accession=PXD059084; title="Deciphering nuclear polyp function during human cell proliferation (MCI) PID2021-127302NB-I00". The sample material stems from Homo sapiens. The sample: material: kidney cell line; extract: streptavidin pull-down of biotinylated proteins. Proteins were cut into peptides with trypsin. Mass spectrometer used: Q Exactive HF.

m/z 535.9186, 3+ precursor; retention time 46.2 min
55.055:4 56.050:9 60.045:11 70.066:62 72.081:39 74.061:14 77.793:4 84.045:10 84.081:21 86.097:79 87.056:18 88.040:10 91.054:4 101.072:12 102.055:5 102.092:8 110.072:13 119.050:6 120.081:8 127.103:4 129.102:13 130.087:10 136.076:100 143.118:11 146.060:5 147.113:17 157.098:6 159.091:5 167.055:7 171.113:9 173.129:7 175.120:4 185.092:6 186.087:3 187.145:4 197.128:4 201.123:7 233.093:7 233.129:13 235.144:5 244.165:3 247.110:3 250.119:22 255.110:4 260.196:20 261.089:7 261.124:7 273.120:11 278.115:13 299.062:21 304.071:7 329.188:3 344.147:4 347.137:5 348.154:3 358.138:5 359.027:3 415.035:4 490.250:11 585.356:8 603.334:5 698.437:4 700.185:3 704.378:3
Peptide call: NYSPYYNTIDDLK
Match confidence: high
Could also be: none
Mods: none | Elemental formula: C73H104N16O25 | Theoretical neutral mass: 1604.7359 Da | Precursor error: -1.2 ppm | Bond coverage: 6 of 12
Peak identities: 136.076 -> immonium Y | 86.097 -> immonium L/I | 70.066 -> immonium P | 250.119 -> a2 | 84.081 -> immonium K-NH3 | 260.196 -> y2 | 87.056 -> a1 | 147.113 -> y1 | 74.061 -> y1++ | 129.102 -> y1-H2O | 233.129 -> internal-PY-CO | 278.115 -> b2 | 490.250 -> y4 | 60.045 -> immonium S | 88.040 -> immonium D | 130.087 -> y1-NH3 | 261.124 -> internal-PY | 261.089 -> b2-NH3 | 157.098 -> internal-SP-CO | 185.092 -> internal-SP | 603.334 -> y5 | 347.137 -> b3-H2O | 344.147 -> internal-IDD | 348.154 -> internal-YSP | 704.378 -> y6